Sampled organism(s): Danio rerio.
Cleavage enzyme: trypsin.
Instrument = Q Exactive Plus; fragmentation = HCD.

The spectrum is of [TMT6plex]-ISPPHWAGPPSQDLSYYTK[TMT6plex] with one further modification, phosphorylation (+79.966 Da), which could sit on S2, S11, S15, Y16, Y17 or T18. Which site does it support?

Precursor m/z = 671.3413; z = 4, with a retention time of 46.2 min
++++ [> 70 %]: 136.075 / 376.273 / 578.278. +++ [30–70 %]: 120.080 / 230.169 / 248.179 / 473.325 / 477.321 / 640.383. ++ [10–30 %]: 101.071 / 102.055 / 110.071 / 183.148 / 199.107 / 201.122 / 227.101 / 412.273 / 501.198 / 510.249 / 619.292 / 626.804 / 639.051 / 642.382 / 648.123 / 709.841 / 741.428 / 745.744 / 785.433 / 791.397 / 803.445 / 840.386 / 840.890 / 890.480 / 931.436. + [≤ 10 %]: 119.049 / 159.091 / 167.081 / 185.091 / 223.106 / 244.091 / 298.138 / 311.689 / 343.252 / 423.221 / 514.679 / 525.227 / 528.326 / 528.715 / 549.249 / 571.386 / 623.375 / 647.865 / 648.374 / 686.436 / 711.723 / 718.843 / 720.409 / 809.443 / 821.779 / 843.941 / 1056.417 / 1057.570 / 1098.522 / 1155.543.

Position of the modification: S2. Written out: [TMT6plex]-IS[Phospho]PPHWAGPPSQDLSYYTK[TMT6plex]. A fit to b2 at 510.249, b8 2+ at 578.278 and b9 2+ at 626.804 is obtained with S2 and not with S11. Agreement with b8 2+ at 578.278, b13 2+ at 840.386 and y5 at 890.480 is found for S2 but not for S15. Putting the modification on S2 matches b8 2+ at 578.278, y4 at 803.445 and b13 2+ at 840.386; putting it on Y16 does not.

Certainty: confident, 99%
Assigned peaks: 376.273 y1 +K[TMT6plex]; 477.321 y2 +T; 640.383 y3 +Y; 803.445 y4 +Y; 890.480 y5 +S; 343.252 b1 +[TMT6plex]-I; 510.249 b2 +S[Phospho]; 1098.522 b7; 1155.543 b8 +G; 578.278 b8 2+; 626.804 b9 2+ +P; 718.843 b11 2+ +PS; 840.386 b13 2+ +QD; 311.689 y3-H2O 2+; 785.433 y4-H2O; 412.273 b2-H3PO4; 1057.570 b8-H3PO4; 709.841 b11-H2O 2+; 791.397 b13-H3PO4 2+; 931.436 b15-H2O 2+; 167.081 PS-H2O internal; 185.091 PS internal; 201.122 LS internal; 244.091 QD internal; 525.227 PPSQD internal; 101.071 Imm-Q; 110.071 Imm-H; 136.075 Imm-Y; 159.091 Imm-W; 230.169 intact tag; 840.890 b13 2+ isotope